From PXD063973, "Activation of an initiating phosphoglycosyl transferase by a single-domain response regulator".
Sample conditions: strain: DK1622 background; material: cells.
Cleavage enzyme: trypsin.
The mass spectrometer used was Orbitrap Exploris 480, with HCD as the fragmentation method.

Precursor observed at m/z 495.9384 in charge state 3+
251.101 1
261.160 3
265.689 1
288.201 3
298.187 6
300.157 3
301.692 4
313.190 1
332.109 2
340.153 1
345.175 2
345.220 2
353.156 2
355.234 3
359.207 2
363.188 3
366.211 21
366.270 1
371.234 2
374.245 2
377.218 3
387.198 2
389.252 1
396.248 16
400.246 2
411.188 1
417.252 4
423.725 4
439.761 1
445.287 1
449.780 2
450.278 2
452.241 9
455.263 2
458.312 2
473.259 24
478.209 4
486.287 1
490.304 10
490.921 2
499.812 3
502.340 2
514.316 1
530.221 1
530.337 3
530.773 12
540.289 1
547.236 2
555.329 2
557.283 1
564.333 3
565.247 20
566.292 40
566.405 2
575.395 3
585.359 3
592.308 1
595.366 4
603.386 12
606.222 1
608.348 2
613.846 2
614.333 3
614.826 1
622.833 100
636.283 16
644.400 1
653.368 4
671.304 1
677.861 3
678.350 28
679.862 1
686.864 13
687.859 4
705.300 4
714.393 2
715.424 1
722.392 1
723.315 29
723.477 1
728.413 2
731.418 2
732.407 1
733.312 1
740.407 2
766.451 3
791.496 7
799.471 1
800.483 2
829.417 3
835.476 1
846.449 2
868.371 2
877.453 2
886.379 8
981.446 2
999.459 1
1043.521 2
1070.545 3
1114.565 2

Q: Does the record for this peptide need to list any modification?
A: Nope.

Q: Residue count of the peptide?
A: Number of residues: 13.

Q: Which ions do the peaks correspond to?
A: y(5)++ (301.692), y(6)+ +E (731.418), y(6)++ (366.211), y(7)+ +D (846.449), y(7)++ (423.725), y(8)++ +V (473.259), y(9)++ +D (530.773), y(10)++ +A (566.292), y(11)++ +L (622.833), y(12)++ +Q (686.864), b(3)+ +LQL (355.234), y(6)-NH3+ (714.393), y(7)-NH3+ (829.417), y(9)-NH3+ (1043.521), y(10)-H2O++ (557.283), y(12)-H2O++ (677.861), y(12)-NH3++ (678.350), LAD internal (300.157), QLA internal (313.190)

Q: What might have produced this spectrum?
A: LQLADVDEATVRR (0.99)
Probable co-eluting peptide: TKFILYSASDESK (3+, m/z 496.92): y(3)+ (363.188), b(3)+ (377.218), b(4)+ (490.304), y(5)+ (565.247), b(5)+ (603.386), y(6)+ (636.283), y(7)+ (723.315), b(6)+ (766.451), y(8)+ (886.379), y(9)+ (999.459)